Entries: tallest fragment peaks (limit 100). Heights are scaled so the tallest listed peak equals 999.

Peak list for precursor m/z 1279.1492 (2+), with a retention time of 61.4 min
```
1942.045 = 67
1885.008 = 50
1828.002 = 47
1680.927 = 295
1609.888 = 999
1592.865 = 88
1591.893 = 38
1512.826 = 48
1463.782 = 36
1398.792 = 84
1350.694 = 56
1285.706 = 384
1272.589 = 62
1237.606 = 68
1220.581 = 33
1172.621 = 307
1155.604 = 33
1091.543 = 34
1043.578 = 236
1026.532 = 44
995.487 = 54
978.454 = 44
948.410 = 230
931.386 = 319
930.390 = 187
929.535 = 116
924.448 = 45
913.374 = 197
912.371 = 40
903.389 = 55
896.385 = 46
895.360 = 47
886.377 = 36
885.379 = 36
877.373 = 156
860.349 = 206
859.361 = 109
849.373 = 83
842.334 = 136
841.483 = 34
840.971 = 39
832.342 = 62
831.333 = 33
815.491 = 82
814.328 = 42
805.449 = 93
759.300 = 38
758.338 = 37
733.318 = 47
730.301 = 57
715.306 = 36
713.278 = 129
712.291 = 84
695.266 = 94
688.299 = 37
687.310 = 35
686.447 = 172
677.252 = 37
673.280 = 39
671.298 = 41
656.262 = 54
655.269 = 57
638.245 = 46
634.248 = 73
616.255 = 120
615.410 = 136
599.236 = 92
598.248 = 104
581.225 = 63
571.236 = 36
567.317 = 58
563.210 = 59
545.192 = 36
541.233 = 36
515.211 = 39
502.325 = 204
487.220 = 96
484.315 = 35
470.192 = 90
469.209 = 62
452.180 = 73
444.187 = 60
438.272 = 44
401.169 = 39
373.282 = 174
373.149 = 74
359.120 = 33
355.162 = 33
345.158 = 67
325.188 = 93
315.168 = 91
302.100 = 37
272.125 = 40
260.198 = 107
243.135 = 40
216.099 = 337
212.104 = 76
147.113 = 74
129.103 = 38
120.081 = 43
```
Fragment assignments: {"y(1)": 147.11, "y(2)": 260.20, "y(3)": 373.28, "y(4)": 502.33, "y(5)": 615.41, "y(6)": 686.45, "y(7)": 815.49, "y(8)": 929.54, "y(9)": 1043.58, "y(10)": 1172.62, "y(11)": 1285.71, "y(12)": 1398.79, "y(13)": 1512.83, "y(14)": 1609.89, "y(14) 2+": 805.45, "y(15)": 1680.93, "y(15) 2+": 840.97, "y(16)": 1828.00, "y(17)": 1885.01, "y(18)": 1942.05, "b(2)": 216.10, "b(3)": 315.17, "b(5)": 487.22, "b(6)": 616.26, "b(7)": 673.28, "b(8)": 730.30, "b(9)": 877.37, "b(10)": 948.41, "b(13)": 1272.59, "y(1)-H2O": 129.10, "y(4)-H2O": 484.32, "y(10)-NH3": 1155.60, "y(14)-NH3": 1592.87, "b(4)-NH3": 355.16, "b(5)-H2O": 469.21, "b(5)-NH3": 470.19, "b(6)-H2O": 598.25, "b(6)-NH3": 599.24, "b(7)-H2O": 655.27, "b(8)-H2O": 712.29, "b(8)-NH3": 713.28, "b(9)-H2O": 859.36, "b(9)-NH3": 860.35, "b(10)-H2O": 930.39, "b(10)-NH3": 931.39, "a(9)": 849.37, "PN internal": 212.10, "LE internal": 243.14, "VGD internal": 272.13, "GDE internal": 302.10, "PNI internal": 325.19, "GDEG internal": 359.12, "VGDE internal": 401.17, "PNIL internal": 438.27, "PNILE internal": 567.32, "Imm-F": 120.08}
Ranked matches:
* TNVGDEGGFAPNILENNEALELLK - very high, 99%
Mass error: +5.1 ppm; Protein: Beta-enolase (ENO3, P13929); Neutral mass: 2556.284 Da; Residues the ladder does not order: T1-N2, G4-D5

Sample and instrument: Sample organism: Homo sapiens. Fragmentation was carried out by HCD.